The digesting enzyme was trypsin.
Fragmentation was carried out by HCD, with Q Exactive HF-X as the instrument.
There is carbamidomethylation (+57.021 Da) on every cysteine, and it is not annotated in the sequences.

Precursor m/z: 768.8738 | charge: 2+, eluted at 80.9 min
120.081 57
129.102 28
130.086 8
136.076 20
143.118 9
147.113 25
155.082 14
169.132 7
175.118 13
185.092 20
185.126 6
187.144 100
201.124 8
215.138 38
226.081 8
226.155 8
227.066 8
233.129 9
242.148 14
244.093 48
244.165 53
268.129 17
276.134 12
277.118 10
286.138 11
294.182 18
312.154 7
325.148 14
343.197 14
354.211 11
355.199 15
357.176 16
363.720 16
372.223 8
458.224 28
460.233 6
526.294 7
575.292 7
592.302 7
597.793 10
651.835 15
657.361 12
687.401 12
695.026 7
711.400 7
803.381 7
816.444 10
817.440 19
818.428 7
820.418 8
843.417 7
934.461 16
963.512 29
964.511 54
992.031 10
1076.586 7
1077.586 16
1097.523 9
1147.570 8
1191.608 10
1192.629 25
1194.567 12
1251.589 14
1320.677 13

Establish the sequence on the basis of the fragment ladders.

The precursor ion at m/z 768.8738 carries charge 2+, so its neutral mass is 1535.733 Da.

The y ladder begins at 19.018 (water plus a proton) and is read from the C-terminus:
y1 147.113: +128.095 = K
y2 294.182: +147.069 = F
y? 657.361: +363.179 = residues left unassigned
y? 820.418: +163.057 = Y
y? 934.461: +114.043 = N
y? 1097.523: +163.062 = Y
y? 1194.567: +97.044 = P
y? 1251.589: +57.022 = G
From: last y ion; to: whole peptide (MH+); difference: 285.15 = possibly E + R, or V + W

b series read N-terminus first; origin at a proton (1.007):
b2 185.092: +184.085 = possibly P + S
b3 286.138: +101.046 = T

The steps fix [184.085]TGPYNY[363.179]FK, where a mass stands for residues that they leave open.

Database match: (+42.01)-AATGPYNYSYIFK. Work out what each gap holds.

184.085 Da is (+42.01)-AA, whose residues add up to 184.085.
363.179 Da is SYI, whose residues add up to 363.179.
The whole peptide comes to 1535.730 Da, against 1535.733 measured.

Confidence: firm, 99%
Labelled peaks:
m/z 120.08: imm(F)
m/z 129.10: y1-H2O
m/z 147.11: y1
m/z 136.08: imm(Y)
m/z 185.09: b2
m/z 294.18: y2
m/z 268.13: b3-H2O
m/z 934.46: y7
m/z 325.15: b4-H2O
m/z 1251.59: y10
m/z 1194.57: y9
m/z 657.36: y5
m/z 286.14: b3
m/z 597.79: y9++
m/z 1097.52: y8
m/z 130.09: y1-NH3
m/z 820.42: y6
m/z 803.38: y6-NH3